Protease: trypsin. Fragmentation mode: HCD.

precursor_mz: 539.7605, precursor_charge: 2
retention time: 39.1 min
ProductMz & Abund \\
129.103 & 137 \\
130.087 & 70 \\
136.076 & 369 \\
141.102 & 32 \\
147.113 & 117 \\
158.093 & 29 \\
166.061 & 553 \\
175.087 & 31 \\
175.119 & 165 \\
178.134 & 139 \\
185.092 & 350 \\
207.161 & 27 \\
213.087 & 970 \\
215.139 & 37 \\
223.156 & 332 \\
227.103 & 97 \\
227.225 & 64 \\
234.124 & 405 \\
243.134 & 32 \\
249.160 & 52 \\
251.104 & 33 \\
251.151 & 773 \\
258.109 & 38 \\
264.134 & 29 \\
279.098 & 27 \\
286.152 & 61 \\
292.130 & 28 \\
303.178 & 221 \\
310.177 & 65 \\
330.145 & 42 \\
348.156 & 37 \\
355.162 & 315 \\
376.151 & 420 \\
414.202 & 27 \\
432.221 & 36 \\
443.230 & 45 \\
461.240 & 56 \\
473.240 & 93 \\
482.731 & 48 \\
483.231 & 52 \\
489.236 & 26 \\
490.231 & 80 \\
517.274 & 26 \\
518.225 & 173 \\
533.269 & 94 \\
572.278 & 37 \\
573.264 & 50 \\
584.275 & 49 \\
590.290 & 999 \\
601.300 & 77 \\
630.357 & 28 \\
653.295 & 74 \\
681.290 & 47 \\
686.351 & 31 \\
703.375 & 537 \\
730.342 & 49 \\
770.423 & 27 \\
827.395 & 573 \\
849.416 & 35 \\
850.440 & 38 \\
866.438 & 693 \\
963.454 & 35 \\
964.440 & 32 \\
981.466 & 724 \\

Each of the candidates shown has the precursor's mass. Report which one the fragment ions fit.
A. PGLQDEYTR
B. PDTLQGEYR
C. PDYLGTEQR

PDYLGTEQR (C). Totals of matched b and y ions: 2 for A, 4 for B and 11 for C.

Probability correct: 0.99
Fragment ions: 175.119 y1, 303.178 y2, 432.221 y3, 533.269 y4, 590.290 y5, 703.375 y6, 866.438 y7, 981.466 y8, 213.087 b2, 376.151 b3, 489.236 b4, 158.093 y1-NH3, 286.152 y2-NH3, 572.278 y5-H2O, 573.264 y5-NH3, 686.351 y6-NH3, 849.416 y7-NH3, 963.454 y8-H2O, 964.440 y8-NH3, 185.092 a2, 348.156 a3, 461.240 a4, 251.104 DY-CO internal, 258.109 EQ internal, 279.098 DY internal, 136.076 Imm-Y